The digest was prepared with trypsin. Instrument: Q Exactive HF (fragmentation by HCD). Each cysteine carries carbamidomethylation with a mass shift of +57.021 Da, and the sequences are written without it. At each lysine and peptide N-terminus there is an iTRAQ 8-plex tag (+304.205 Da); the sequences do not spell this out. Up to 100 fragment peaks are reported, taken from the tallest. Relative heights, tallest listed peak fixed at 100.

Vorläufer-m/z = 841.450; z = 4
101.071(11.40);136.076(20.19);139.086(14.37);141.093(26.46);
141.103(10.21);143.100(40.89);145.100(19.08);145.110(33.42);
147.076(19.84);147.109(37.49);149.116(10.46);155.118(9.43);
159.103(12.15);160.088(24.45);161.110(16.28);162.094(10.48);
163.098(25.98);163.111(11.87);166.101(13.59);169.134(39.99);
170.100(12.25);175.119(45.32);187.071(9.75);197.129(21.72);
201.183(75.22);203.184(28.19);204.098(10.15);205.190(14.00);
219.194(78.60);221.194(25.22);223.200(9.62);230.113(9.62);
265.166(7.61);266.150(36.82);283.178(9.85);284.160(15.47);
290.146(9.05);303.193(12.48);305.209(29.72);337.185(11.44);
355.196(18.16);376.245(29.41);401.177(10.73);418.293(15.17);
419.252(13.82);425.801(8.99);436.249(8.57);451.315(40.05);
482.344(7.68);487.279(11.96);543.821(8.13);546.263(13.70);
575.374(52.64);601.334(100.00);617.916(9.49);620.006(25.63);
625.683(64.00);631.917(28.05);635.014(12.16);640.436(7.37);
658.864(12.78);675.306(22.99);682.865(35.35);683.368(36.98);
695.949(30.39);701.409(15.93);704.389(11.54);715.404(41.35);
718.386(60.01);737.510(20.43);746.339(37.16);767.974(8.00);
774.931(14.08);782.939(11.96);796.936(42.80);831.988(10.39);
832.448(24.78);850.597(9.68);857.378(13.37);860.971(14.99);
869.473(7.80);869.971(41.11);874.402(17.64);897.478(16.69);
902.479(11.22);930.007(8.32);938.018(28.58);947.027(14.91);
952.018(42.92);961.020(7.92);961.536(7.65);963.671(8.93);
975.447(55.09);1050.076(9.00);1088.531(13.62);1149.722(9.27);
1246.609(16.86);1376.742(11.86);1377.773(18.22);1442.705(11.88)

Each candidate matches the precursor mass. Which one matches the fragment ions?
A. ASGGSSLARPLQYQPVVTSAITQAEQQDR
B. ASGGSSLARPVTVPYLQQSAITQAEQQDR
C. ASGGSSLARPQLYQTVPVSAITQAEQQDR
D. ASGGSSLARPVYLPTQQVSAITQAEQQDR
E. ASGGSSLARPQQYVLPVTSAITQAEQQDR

(C)
Number of matched b and y ions: 13 for A, 10 for B, 16 for C, 10 for D and 11 for E.

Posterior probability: 0.90
Fragment annotation: 175.12 = y1; 290.15 = y2; 546.26 = y4; 675.31 = y5; 746.34 = y6; 874.40 = y7; 975.45 = y8; 1088.53 = y9; 1246.61 = y11; 1442.71 = y13; 376.25 = b1; 658.86 = b11++; 715.40 = b12++; 796.94 = b13++; 860.97 = b14++; 961.02 = b16++; 401.18 = y3-NH3; 857.38 = y7-NH3; 902.48 = b15-H2O++; 952.02 = b16-H2O++; 1050.08 = b18-H2O++; 266.15 = int(PVS-H2O); 284.16 = int(PVS); 355.20 = int(PVSA); 101.07 = imm(Q); 136.08 = imm(Y)